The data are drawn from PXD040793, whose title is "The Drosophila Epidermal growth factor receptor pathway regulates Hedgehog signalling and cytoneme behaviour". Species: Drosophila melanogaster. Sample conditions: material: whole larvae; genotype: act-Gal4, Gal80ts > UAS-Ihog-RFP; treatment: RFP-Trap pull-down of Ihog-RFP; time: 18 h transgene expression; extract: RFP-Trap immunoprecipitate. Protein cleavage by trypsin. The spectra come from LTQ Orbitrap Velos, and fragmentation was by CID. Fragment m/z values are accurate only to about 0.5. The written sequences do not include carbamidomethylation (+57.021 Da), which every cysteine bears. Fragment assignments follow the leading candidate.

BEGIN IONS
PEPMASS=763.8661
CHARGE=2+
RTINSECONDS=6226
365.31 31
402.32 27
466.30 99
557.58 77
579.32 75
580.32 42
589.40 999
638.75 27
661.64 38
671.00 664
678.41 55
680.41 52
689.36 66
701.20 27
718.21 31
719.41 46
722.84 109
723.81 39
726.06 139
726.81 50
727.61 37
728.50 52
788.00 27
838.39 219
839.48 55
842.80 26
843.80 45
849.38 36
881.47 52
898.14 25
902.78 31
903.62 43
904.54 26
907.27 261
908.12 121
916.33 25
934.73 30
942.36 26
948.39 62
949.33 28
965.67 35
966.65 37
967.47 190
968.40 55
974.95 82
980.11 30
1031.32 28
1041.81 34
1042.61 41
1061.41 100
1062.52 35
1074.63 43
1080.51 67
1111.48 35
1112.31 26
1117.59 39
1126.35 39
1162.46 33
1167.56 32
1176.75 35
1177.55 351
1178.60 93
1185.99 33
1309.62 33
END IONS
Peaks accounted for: 365.31 is y3 +M[Oxidation]AK, 466.30 is y4 +T, 579.32 is y5 +L, 678.41 is y6 +V, 838.39 is y7 +C, 967.47 is y8 +E, 1080.51 is y9 +L, 1177.55 is y10 +P, 589.40 is y10 2+, 671.00 is y11 2+ +Y, 689.36 is b6, 849.38 is b7 +C, 948.39 is b8 +V, 1061.41 is b9 +L, 1162.46 is b10 +T, 1309.62 is b11 +M[Oxidation], 839.48 is y7 isotope, 949.33 is b8 isotope, 968.40 is y8 isotope, 1178.60 is y10 isotope
Proposed peptides:
1. GEYPLECVLTM[Oxidation]AK [0.99]
Mods: oxidation on M11
Elemental formula: C66H107N15O22S2
Monoisotopic mass: 1525.7157 Da
Matched intensity: 61%
Bond coverage: 10 of 12
Protein match: Pyruvate kinase (Pyk, O62619)
Species: Drosophila melanogaster
Precursor neutral mass: 1525.718 Da